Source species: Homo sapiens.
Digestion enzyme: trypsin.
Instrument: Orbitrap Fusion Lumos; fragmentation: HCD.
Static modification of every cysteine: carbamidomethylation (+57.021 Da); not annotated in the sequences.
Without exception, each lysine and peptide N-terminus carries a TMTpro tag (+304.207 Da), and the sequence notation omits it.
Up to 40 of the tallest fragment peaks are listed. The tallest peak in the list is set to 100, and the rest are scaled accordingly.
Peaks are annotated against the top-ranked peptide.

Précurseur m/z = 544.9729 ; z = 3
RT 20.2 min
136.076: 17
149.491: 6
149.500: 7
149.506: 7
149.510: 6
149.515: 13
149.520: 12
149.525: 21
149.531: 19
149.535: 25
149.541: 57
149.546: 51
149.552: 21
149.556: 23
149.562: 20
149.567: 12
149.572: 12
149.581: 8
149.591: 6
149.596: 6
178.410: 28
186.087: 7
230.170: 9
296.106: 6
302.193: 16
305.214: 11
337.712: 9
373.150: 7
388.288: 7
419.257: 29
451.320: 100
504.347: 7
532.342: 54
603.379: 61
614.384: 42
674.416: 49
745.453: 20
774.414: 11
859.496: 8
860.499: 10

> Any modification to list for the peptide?
No, nothing to report.

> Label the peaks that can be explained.
136.076 is imm(Y) | 186.087 is int AN | 305.214 is whole tag | 419.257 is b1 | 451.320 is y1 | 504.347 is a2 | 532.342 is b2 | 603.379 is b3 | 614.384 is y2 | 674.416 is b4 | 745.453 is b5 | 774.414 is y3 | 859.496 is b6

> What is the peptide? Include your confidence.
- NLAAANCYK (0.99)